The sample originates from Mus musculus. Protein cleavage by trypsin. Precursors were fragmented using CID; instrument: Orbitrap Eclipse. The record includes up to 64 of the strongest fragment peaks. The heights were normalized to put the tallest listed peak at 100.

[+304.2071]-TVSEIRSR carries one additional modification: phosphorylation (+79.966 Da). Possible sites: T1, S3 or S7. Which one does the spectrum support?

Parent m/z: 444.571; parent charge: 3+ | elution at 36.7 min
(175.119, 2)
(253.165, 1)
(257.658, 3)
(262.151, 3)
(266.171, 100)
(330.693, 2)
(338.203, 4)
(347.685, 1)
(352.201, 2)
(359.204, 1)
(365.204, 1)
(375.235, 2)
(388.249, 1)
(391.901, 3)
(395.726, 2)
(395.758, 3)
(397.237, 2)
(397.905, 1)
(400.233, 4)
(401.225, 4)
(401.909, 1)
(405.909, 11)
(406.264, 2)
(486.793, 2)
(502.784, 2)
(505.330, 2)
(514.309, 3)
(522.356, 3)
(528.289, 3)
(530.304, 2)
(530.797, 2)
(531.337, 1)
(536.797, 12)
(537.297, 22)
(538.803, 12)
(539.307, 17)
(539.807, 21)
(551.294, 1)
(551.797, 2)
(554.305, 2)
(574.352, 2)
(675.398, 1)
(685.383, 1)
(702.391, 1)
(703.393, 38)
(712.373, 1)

It sits on S3: [+304.2071]-TVS[+79.9663]EIRSR. The fragment evidence, b_1 at 406.264 and b_2 at 505.330, agrees with S3 but not with T1. For y_2 at 262.151, y_4(2+) at 266.171 and y_5(2+) at 330.693, S3 gives a match and placement on S7 gives none.

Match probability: 99%
Matched peaks: y_1 175.119 | y_2 262.151 | y_4 531.337 | y_4(2+) 266.171 | y_5(2+) 330.693 | b_1 406.264 | b_2 505.330 | y_3-NH3 401.225 | y_4-NH3 514.309 | y_4-NH3(2+) 257.658 | y_6-H3PO4(2+) 365.204 | b_3-H3PO4 574.352 | b_4-H3PO4 703.393 | b_6-H3PO4(2+) 486.793 | b_7-H3PO4(2+) 530.304